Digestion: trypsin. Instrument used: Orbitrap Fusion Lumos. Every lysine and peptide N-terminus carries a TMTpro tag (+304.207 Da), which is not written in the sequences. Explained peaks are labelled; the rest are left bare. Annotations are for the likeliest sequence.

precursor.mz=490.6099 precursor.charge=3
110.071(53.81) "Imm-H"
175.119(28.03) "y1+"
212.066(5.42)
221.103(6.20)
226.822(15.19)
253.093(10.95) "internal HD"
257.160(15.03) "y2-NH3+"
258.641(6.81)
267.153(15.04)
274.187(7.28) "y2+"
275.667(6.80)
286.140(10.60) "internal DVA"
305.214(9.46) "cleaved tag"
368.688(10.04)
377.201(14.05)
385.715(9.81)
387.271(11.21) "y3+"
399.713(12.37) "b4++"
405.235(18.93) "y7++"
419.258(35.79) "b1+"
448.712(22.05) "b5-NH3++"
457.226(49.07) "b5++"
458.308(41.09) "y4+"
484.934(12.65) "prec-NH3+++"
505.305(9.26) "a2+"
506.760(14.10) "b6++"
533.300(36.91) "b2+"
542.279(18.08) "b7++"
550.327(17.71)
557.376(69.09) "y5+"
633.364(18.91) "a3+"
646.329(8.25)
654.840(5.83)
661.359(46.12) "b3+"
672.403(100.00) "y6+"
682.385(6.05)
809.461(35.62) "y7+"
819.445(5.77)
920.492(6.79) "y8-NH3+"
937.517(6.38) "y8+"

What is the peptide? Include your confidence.
  NNQHDVAIVR (confident, 99%)

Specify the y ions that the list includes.
y1, y2, y3, y4, y5, y6, y7 and y8.

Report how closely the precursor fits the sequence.
Error +0.5 ppm vs. calculated m/z 490.6096.

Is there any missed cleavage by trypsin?
Missed cleavages: none.